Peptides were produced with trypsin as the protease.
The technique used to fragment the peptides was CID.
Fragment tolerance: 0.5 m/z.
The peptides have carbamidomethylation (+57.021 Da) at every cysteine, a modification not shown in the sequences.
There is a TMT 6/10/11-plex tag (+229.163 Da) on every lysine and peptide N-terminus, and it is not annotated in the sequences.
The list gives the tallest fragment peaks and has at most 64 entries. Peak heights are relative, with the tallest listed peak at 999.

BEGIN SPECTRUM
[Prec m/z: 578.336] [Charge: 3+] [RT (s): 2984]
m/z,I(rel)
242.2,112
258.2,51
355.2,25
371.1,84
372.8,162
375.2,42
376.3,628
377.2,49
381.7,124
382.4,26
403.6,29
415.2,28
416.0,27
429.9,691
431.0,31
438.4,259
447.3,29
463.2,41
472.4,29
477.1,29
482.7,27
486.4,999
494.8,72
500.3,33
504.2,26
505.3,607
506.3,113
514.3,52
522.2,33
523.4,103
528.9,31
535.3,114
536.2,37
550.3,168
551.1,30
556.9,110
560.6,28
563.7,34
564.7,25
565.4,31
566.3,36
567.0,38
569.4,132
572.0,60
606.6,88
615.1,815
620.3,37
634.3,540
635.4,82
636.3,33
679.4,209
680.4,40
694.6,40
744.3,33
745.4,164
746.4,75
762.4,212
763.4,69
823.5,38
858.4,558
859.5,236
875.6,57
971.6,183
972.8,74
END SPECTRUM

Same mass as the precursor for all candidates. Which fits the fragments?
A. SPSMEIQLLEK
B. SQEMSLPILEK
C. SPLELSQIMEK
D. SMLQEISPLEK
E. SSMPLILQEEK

The answer is E, SSMPLILQEEK. Tally of matched b and y ions: 7 for A, 3 for B, 5 for C, 2 for D and 13 for E.

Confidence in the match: 0.99
Peak identities: 376.3 is y1 | 377.2 is y1 M+1 | 381.7 is y4(2+) | 429.9 is b6(2+) | 438.4 is y5(2+) | 486.4 is b7(2+) | 494.8 is y6(2+) | 505.3 is y2 | 506.3 is y2 M+1 | 535.3 is b3 | 536.2 is b3 M+1 | 550.3 is b8(2+) | 615.1 is b9(2+) | 634.3 is y3 | 635.4 is y3 M+1 | 679.4 is b10(2+) | 744.3 is y4-H2O | 745.4 is b5 | 746.4 is b5 M+1 | 762.4 is y4 | 763.4 is y4 M+1 | 858.4 is b6 | 859.5 is b6 M+1 | 875.6 is y5 | 971.6 is b7 | 972.8 is b7 M+1